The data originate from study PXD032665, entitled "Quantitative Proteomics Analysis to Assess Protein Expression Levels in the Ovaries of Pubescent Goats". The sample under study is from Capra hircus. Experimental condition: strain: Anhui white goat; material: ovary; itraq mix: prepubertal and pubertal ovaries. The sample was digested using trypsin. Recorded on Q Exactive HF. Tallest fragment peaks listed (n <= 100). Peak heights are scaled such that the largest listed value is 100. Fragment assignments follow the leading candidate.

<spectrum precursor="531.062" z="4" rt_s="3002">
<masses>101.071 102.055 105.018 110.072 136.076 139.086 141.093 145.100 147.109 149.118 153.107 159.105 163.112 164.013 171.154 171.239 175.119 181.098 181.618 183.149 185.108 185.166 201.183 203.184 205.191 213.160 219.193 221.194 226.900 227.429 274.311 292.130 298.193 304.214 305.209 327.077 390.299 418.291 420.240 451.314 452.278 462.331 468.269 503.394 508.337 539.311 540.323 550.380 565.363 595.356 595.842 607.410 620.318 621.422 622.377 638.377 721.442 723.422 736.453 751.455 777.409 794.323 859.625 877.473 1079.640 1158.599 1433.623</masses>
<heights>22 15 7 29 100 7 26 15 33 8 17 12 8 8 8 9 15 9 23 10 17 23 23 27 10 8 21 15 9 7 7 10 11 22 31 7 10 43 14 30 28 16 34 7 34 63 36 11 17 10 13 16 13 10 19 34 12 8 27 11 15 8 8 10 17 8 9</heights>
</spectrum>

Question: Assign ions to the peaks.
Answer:
y1 +R	175.119
y2 +K(itraq8)	607.410
y2++	304.214
y6	1079.640
y6++	540.323
b1 +(itraq8)-Y	468.269
b2 +A	539.311
b3 +V	638.377
b4 +L	751.455
y7-H2O++	595.356
y7-NH3++	595.842
Q immonium	101.071
Y immonium	136.076
whole tag	305.209

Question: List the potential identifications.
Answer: (itraq8)-YAVLYQPLFDK(itraq8)R, 99%

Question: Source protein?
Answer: Nucleosome assembly protein 1-like 1 (LOC102176008, A0A452DUC4), residues 106 to 117 (shared; other genes: 6).